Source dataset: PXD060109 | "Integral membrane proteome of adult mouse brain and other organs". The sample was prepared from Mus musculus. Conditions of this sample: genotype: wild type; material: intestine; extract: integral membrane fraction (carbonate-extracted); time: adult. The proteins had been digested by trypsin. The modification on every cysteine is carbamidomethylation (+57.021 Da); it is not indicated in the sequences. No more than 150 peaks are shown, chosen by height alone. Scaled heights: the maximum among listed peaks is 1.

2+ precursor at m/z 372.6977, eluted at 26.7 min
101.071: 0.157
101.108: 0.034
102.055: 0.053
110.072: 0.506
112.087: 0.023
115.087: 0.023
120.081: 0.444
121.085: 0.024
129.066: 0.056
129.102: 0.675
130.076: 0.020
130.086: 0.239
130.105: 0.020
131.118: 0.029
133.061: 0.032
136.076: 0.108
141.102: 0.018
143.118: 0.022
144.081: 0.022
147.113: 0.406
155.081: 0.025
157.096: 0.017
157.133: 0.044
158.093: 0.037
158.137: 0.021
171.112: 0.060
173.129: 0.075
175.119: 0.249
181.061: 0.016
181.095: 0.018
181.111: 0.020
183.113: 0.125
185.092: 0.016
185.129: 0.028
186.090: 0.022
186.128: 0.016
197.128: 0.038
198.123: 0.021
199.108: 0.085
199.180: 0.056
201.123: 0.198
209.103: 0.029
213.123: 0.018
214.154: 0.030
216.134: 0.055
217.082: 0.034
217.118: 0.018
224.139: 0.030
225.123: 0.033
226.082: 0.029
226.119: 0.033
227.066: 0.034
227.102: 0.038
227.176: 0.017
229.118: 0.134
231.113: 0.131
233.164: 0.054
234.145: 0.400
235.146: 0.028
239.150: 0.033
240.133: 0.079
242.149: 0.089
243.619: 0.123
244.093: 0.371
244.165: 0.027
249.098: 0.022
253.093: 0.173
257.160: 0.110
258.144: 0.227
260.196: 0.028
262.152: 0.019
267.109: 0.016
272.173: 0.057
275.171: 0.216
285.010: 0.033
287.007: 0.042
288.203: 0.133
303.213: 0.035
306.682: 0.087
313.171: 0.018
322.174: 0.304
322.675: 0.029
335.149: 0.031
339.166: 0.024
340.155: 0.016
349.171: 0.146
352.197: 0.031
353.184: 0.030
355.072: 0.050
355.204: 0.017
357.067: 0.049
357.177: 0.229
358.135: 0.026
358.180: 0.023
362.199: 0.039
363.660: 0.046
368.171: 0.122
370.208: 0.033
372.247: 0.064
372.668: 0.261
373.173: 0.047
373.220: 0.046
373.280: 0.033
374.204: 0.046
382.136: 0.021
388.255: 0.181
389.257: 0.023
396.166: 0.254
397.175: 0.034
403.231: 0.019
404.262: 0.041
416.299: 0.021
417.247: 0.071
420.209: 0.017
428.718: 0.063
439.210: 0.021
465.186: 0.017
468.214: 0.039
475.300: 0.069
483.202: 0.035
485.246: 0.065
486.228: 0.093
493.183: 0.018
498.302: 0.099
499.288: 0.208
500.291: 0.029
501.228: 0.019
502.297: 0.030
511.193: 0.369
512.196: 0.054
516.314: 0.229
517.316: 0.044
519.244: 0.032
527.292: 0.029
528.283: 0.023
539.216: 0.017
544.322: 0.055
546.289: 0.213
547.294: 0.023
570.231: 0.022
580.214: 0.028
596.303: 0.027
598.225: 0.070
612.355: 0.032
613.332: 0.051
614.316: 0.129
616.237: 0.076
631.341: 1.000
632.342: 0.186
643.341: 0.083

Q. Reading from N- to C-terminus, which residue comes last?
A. Lysine (K).

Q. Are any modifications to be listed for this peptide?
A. No modification to report.

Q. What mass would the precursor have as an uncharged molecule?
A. By the relation M = (m/z − 1.00728) × 2, M is 743.381 Da.

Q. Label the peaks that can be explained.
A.
ion	m/z
y(1)-H2O	129.102
y(1)	147.113
y(2)	234.145
y(7)²⁺	322.174
y(1)-NH3	130.086
y(6)	546.289
b(2)	199.108
y(7)	643.341
a(2)	171.112
y(2)-H2O	216.134
y(4)-H2O	374.204
K immonium	101.108
y(5)²⁺	225.123
b(4)	353.184
y(7)²⁺ 13C	322.675
y(2) 13C	235.146
y(6) 13C	547.294
y(6)-H2O	528.283
y(1)-H2O 13C	130.105
y(7)-H2O²⁺	313.171
y(2)-NH3	217.118
b(2)-H2O	181.095

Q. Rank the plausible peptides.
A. TPPGSASK (prob. 98%)